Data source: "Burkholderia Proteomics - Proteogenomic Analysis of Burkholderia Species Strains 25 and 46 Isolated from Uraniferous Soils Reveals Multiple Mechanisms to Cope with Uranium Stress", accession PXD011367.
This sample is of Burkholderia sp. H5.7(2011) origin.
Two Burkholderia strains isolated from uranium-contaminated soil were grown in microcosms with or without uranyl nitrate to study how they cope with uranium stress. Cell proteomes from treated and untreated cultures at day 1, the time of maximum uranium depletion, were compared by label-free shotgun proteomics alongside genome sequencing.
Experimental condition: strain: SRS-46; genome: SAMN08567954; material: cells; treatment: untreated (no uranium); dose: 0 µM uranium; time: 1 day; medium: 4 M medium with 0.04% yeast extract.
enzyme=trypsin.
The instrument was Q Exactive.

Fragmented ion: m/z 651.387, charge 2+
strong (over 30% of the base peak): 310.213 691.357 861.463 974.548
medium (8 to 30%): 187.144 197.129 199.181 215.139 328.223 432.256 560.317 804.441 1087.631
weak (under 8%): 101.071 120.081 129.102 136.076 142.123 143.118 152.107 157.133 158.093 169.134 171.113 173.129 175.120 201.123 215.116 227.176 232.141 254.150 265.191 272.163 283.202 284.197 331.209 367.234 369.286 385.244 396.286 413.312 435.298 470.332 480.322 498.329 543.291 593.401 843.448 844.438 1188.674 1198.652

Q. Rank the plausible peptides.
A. LTLLGLMQTVGR
How sure: near certain, 99%
Could also be: none found

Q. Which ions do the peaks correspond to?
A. 101.071 [imm(Q)] | 143.118 [int. LG-CO] | 158.093 [y1-NH3] | 171.113 [int. LG] | 173.129 [int. TV-CO] | 175.120 [y1] | 187.144 [a2] | 197.129 [b2-H2O] | 199.181 [int. LL-CO] | 201.123 [int. TV] | 215.116 [y2-NH3] | 215.139 [b2] | 227.176 [int. LL] | 232.141 [y2] | 284.197 [int. LLG] | 310.213 [b3-H2O] | 328.223 [b3] | 331.209 [y3] | 385.244 [int. TLLG] | 432.256 [y4] | 470.332 [a5] | 480.322 [b5-H2O] | 498.329 [b5] | 543.291 [y5-NH3] | 560.317 [y5] | 593.401 [b6-H2O] | 691.357 [y6] | 804.441 [y7] | 843.448 [y8-H2O] | 844.438 [y8-NH3] | 861.463 [y8] | 974.548 [y9] | 1087.631 [y10] | 1188.674 [y11]

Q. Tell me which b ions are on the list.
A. b2, b3 and b5.